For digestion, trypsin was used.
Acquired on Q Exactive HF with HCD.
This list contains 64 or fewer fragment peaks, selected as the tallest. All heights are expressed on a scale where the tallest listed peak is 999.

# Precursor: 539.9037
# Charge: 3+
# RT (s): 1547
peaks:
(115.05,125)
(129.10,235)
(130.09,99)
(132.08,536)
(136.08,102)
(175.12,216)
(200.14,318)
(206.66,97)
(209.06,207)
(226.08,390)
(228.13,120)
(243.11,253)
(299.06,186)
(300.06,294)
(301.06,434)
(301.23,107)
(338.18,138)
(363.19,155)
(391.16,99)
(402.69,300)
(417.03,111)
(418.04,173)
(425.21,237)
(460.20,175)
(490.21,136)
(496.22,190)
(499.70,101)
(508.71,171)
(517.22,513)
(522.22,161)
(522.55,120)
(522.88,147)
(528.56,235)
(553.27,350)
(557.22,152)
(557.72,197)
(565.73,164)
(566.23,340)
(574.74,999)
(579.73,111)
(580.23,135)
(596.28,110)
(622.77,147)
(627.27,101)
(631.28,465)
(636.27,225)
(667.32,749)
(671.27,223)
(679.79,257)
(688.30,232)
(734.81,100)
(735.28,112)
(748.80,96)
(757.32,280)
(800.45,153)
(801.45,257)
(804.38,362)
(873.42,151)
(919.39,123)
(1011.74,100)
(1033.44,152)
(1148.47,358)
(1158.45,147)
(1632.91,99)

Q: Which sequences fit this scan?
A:
#1 NQNIDNDHNQSYR (99%)

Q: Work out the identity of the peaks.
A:
immonium Y 136.08
y1 175.12
internal-NI-CO 200.14
b2-NH3 226.08
internal-NI 228.13
b2 243.11
y2 338.18
y6++ 402.69
y3 425.21
y8-NH3++ 508.71
y8++ 517.22
y4 553.27
y9-H2O++ 565.73
y9-NH3++ 566.23
y9++ 574.74
y10-NH3++ 622.77
y10++ 631.28
y5 667.32
y11-NH3++ 679.79
y11++ 688.30
y6 804.38
y8 1033.44
y9 1148.47

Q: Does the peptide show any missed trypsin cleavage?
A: None were missed.